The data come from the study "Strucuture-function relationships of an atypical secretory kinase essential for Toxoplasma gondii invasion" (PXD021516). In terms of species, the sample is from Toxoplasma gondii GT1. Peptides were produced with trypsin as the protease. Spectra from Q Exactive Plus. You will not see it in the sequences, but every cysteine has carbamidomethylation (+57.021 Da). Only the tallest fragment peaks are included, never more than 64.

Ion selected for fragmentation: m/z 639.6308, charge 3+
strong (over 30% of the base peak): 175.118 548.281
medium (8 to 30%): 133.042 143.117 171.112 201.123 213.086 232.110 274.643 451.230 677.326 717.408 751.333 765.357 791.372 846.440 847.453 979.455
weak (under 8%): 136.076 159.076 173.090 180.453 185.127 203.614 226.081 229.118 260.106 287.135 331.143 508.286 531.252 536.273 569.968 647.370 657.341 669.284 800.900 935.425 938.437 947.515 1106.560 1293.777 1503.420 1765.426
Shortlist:
1. VEGLHNDVDFNEPFER 99%
Formula: C84H121N23O29 | Stretches of unproven order: V1-E2, G3-H5, N6-D7, V8-D9, F14-E15
Annotated peaks: 175.118 is y1 +R, 451.230 is y3 +FE, 548.281 is y4 +P, 274.643 is y4^2+, 677.326 is y5 +E, 791.372 is y6 +N, 938.437 is y7 +F, 229.118 is b2 +VE, 536.273 is b5 +GLH, 765.357 is b7 +ND, 979.455 is b9 +VD, 287.135 is y2-NH3, 531.252 is y4-NH3, 751.333 is y12-NH3^2+, 201.123 is a2, 508.286 is a5, 143.117 is int GL-CO, 171.112 is int GL